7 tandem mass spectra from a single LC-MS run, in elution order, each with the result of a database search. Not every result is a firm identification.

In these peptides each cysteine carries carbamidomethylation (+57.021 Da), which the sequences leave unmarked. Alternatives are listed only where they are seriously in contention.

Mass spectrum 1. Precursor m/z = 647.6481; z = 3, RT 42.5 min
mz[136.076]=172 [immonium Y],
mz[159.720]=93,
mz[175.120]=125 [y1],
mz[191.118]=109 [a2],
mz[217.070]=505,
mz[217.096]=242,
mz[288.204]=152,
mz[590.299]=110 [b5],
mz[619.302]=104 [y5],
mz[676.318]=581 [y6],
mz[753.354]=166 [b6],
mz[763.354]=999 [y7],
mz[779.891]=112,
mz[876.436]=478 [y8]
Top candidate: AFKDQYPSQLSGGMQQR 90%
Modified residues: none | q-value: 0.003 | Specificity: one end was not made by the enzyme

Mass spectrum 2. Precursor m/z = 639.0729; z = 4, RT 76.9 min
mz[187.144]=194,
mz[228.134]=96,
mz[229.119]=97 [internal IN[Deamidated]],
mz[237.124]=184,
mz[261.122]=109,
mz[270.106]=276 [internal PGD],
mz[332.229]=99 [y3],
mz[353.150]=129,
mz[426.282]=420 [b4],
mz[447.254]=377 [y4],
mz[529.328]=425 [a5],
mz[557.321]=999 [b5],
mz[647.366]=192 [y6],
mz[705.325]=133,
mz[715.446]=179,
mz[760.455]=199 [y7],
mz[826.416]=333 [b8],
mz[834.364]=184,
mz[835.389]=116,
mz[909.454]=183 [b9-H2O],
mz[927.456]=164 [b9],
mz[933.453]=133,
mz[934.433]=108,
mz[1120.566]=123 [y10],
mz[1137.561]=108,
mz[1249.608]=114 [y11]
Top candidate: RVIGMPGDTITYENDMLSIN[Deamidated]GKK 90%
Modified residues: deamidation on N20 | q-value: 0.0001

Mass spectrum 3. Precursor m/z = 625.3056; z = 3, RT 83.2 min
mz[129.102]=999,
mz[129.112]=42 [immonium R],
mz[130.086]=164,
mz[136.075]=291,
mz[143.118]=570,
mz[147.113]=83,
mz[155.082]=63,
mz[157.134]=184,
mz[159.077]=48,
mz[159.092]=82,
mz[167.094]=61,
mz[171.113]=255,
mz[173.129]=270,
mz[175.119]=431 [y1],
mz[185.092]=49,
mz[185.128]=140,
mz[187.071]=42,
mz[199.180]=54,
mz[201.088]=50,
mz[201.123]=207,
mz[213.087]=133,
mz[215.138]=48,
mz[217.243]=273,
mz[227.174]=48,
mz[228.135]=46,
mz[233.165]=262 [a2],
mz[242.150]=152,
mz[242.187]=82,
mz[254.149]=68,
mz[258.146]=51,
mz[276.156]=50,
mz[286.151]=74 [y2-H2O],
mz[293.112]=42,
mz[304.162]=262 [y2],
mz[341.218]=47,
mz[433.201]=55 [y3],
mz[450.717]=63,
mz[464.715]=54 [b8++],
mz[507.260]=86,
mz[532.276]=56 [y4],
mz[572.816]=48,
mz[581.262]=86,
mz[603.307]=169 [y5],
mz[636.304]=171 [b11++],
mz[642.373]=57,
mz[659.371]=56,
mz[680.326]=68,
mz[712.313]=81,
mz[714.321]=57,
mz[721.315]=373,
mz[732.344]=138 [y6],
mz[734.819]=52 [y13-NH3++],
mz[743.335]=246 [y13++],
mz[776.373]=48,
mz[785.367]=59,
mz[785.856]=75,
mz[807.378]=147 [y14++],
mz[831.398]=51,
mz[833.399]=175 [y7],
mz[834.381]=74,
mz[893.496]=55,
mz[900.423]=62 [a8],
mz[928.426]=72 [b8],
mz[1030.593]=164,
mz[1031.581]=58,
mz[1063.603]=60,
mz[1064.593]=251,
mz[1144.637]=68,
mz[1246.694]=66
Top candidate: FLKPGFEAITEAVEER with a calcium ion in place of two protons (+37.947 Da); the site is not settled 90%

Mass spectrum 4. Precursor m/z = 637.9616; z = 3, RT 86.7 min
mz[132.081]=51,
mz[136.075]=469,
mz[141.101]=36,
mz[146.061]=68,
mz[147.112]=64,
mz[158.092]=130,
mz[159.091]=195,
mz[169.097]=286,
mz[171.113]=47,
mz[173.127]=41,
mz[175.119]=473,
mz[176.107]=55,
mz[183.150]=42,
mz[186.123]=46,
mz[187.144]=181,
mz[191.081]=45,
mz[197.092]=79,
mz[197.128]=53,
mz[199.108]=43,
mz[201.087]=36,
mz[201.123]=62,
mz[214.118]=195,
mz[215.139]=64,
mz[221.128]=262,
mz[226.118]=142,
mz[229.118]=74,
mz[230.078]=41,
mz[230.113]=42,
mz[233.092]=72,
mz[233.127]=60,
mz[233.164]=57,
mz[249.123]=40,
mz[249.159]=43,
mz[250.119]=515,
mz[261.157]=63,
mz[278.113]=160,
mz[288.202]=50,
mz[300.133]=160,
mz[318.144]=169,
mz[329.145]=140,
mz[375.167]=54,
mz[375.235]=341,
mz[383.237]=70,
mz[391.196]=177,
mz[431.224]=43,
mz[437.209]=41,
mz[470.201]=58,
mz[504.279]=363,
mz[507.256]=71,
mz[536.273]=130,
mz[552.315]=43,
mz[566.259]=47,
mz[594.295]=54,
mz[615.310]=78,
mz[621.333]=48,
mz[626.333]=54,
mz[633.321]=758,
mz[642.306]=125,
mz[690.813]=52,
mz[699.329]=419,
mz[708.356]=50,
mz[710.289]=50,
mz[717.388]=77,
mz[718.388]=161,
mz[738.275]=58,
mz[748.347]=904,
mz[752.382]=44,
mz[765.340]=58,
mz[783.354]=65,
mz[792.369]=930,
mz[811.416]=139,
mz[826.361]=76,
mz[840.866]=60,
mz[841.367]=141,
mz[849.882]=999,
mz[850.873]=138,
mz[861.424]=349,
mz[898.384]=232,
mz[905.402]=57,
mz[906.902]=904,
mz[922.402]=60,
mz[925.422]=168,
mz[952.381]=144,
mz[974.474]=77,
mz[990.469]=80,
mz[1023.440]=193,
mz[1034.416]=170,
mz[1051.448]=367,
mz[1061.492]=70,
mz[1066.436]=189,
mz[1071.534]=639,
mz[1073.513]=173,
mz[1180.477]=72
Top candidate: unknown

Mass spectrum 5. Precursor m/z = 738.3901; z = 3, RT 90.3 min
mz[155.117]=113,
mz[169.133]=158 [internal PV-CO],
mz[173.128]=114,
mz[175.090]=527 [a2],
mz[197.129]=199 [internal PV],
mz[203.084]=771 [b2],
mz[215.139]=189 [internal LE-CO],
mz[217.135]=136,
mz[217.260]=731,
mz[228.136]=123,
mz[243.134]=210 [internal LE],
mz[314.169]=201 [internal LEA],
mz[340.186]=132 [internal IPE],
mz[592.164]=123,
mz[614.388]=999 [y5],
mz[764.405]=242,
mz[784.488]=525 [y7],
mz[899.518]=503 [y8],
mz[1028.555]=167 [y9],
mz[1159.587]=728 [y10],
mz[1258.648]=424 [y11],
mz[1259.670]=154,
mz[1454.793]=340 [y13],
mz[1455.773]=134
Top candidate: AMLEAVGSPVVMEN[Deamidated]GIPELKK 90%
Modified residues: deamidation on N14 | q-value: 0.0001

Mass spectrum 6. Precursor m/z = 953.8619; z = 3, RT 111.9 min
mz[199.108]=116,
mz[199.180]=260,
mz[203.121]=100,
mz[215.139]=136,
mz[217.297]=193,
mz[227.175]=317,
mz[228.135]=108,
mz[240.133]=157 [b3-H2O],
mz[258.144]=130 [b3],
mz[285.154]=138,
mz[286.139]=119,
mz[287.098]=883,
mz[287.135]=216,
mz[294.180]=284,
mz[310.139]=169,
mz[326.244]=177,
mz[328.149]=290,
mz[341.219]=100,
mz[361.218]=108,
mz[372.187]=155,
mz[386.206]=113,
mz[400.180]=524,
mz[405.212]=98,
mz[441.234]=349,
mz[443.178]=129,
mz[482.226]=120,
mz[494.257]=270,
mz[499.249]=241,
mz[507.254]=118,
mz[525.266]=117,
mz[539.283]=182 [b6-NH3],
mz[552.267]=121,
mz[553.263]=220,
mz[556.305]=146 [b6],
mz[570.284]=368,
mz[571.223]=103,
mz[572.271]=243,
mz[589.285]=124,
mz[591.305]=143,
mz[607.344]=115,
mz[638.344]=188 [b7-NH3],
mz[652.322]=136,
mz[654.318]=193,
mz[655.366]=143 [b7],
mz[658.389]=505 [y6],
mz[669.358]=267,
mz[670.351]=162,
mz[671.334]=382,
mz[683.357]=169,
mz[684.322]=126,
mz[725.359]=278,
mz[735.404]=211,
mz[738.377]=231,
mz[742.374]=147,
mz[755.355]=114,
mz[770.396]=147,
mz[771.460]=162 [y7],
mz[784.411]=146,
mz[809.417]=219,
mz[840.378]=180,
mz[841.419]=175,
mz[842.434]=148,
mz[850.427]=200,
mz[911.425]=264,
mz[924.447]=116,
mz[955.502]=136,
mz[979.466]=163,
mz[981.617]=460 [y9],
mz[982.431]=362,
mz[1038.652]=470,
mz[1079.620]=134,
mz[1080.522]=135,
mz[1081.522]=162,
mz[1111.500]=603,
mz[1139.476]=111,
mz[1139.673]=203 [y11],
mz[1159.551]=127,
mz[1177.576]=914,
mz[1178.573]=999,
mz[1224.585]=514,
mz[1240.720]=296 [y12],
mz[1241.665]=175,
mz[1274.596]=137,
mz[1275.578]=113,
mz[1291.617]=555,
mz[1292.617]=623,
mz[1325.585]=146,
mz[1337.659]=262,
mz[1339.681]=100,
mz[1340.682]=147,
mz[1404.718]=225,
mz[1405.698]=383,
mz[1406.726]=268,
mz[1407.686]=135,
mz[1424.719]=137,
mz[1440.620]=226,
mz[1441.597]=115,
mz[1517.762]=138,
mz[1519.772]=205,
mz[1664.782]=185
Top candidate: VTGLANVYAASGLGSSGLTTGPLIGNQLVK via the M+1 peak 90%
Modified residues: none | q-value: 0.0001

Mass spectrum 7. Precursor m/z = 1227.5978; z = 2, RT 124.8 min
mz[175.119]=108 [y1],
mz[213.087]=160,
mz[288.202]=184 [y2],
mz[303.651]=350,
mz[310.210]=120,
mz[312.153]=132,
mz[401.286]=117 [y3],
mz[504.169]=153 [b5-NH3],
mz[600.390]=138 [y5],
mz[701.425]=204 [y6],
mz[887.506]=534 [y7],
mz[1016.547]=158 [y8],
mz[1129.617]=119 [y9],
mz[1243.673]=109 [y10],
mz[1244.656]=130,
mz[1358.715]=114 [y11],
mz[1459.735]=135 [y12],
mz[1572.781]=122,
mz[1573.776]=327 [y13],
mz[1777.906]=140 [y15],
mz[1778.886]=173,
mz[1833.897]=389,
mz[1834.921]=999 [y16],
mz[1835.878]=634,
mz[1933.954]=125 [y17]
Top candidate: DNGYAVGGFNTN[Deamidated]NLEWTQAILR 50% / DNGYAVGGFNTNN[Deamidated]LEWTQAILR 35%
The doubt is over which residue is modified.

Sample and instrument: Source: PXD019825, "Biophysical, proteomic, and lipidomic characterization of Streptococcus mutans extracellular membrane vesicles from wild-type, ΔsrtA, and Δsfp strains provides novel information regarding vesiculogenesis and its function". The sample originates from Streptococcus mutans serotype C. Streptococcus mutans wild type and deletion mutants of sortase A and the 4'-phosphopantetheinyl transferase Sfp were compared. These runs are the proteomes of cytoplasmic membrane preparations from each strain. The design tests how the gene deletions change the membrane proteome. The sample: material: cytoplasmic membrane; medium: Terleckyj defined medium; genotype: srtA deletion. Proteins were cut into peptides with trypsin. Acquired on Q Exactive HF.